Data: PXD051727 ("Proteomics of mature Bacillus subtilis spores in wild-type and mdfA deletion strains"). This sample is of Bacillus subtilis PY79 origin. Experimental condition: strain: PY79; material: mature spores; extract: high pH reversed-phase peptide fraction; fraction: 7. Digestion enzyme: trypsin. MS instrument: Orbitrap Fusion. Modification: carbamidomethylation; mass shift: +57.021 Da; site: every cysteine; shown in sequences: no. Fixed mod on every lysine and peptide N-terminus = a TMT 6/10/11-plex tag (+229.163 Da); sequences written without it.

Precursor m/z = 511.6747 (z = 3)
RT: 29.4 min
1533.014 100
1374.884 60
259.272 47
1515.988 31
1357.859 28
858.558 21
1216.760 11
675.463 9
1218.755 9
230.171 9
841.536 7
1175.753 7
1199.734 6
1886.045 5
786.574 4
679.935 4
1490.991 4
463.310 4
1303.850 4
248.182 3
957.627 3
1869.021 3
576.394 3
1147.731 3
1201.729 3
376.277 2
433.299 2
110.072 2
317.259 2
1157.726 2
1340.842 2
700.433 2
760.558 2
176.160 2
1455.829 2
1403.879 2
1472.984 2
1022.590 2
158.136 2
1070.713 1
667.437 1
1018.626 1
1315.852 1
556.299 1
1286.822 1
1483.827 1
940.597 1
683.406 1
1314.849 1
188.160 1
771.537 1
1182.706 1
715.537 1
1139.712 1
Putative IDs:
1. RKDVISK: 90%
Mods: only the fixed ones
Elemental formula: C60[13C]12H128N15[15N]3O17
Calculated mass: 1532.0018 Da
Precursor mass error: +0.3 ppm
Matched intensity: 37%
Organism: Bacillus subtilis
Matched peaks:
376.277 → y1
463.310 → y2
576.394 → y3
675.463 → y4
858.558 → b3
957.627 → b4
1070.713 → b5
841.536 → b3-NH3
940.597 → b4-NH3
715.537 → a2
1533.014 → precursor
230.171 → intact tag